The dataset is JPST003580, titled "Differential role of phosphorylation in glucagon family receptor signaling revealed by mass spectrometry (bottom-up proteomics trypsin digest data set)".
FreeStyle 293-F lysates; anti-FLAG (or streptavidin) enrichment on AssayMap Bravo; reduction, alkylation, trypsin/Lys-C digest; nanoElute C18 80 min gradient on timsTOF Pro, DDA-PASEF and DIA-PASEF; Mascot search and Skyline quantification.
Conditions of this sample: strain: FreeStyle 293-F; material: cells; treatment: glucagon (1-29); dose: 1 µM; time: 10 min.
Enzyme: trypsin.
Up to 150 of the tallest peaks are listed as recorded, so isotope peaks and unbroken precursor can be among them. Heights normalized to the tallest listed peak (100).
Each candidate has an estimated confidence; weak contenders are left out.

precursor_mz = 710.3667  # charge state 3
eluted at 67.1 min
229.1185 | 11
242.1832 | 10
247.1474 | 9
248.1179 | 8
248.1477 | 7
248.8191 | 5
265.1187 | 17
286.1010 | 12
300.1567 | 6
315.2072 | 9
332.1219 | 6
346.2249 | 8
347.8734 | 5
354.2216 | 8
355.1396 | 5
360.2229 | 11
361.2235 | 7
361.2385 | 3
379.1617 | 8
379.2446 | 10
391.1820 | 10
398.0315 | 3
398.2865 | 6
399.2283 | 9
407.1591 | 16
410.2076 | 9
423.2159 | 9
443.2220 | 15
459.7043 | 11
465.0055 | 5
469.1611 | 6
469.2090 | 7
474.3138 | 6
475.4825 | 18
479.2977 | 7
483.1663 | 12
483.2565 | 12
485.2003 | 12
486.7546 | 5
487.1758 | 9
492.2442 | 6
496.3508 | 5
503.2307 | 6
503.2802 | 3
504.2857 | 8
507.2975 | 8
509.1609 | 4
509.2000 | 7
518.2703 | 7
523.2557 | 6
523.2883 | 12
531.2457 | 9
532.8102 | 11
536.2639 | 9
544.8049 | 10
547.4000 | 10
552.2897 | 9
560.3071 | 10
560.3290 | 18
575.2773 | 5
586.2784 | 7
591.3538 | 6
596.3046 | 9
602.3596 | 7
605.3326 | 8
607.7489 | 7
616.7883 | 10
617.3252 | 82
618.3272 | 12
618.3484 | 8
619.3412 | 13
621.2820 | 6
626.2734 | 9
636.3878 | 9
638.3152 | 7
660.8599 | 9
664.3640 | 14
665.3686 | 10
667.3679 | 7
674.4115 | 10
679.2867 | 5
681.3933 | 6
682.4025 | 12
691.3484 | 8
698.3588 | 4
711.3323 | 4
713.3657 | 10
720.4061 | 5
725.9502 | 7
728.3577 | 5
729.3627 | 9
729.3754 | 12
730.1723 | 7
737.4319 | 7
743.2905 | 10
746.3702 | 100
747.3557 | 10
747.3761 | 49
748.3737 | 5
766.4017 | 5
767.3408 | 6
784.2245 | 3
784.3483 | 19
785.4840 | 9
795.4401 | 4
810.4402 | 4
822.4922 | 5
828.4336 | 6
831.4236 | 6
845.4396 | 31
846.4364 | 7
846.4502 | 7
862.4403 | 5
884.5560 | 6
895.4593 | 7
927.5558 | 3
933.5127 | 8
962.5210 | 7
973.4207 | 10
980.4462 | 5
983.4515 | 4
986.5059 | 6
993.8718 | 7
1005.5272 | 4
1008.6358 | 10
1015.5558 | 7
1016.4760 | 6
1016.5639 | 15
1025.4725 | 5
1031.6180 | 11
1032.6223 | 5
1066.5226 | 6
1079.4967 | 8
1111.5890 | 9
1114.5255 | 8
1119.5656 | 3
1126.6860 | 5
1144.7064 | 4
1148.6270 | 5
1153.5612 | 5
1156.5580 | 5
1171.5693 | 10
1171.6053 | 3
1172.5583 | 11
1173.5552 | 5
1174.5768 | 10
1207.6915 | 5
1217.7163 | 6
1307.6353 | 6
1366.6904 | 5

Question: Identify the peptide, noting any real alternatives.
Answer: VFLIYEGYEGLVEGGENIK, probability 99%

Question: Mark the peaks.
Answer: [(247.1474, "b(2)"), (300.1567, "y(6)-H2O²⁺"), (360.2229, "b(3)"), (407.1591, "GYEG internal"), (423.2159, "y(8)²⁺"), (503.2802, "y(4)"), (560.3071, "y(5)"), (617.3252, "y(6)"), (618.3272, "y(6) iso1"), (636.3878, "b(5)"), (728.3577, "y(7)-H2O"), (746.3702, "y(7)"), (747.3557, "y(14)²⁺"), (747.3761, "y(7) iso1"), (748.3737, "y(7) iso2"), (845.4396, "y(8)"), (846.4364, "y(8) iso1"), (846.4502, "y(8) iso1"), (1015.5558, "y(10)"), (1114.5255, "b(9)"), (1153.5612, "b(10)-H2O"), (1171.5693, "b(10)"), (1307.6353, "y(12)")]

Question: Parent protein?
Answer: ATP-dependent 6-phosphofructokinase, liver type (PFKL, P17858), residues 48 to 66.

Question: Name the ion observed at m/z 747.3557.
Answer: Ion: y(14)²⁺. m/z: 747.3557. Corresponds to the last 14 residues (EGYEGLVEGGENIK), charge 2+.